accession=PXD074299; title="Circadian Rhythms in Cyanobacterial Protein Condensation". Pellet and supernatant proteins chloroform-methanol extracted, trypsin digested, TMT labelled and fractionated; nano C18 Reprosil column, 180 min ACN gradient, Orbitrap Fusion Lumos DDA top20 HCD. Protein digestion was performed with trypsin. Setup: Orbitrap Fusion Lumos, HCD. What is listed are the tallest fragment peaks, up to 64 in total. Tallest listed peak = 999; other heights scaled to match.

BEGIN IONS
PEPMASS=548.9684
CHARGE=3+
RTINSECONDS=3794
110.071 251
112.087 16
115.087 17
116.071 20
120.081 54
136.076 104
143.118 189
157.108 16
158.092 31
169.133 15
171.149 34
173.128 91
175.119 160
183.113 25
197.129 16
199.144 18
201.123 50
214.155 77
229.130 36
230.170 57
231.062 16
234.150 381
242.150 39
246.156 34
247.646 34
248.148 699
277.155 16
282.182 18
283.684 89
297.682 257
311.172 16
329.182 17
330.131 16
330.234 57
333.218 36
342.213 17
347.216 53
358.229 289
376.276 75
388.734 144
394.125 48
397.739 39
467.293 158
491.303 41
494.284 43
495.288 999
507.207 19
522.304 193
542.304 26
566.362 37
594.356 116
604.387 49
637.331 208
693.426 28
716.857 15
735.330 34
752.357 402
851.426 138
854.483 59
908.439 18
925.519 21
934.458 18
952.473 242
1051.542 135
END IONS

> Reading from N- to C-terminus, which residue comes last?
It is arginine (R).

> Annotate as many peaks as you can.
175.119: y1 +R
246.156: y2 +A
522.304: y4 +YL
637.331: y5 +D
752.357: y6 +N[Deamidated]
851.426: y7 +V
952.473: y8 +T
1051.542: y9 +V
358.229: b2 +[TMT6plex]-GA
495.288: b3 +H
248.148: b3^2
594.356: b4 +V
297.682: b4^2
693.426: b5 +V
347.216: b5^2
397.739: b6^2 +T
157.108: y1-H2O
158.092: y1-NH3
229.130: y2-NH3
342.213: y3-NH3
735.330: y6-NH3
934.458: y8-H2O
388.734: b6-H2O^2
330.234: a2
467.293: a3
566.362: a4
171.149: internal VV-CO
173.128: internal VT-CO
183.113: internal VT-H2O
199.144: internal VV
201.123: internal VT
231.062: internal N[Deamidated]D
277.155: internal YL
330.131: internal VN[Deamidated]D
394.125: internal N[Deamidated]DY
507.207: internal N[Deamidated]DYL
110.071: imm(H)
112.087: imm(R-NH3)
136.076: imm(Y)
230.170: cleaved tag

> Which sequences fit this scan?
  [TMT6plex]-GAHVVTVN[Deamidated]DYLAR | 0.99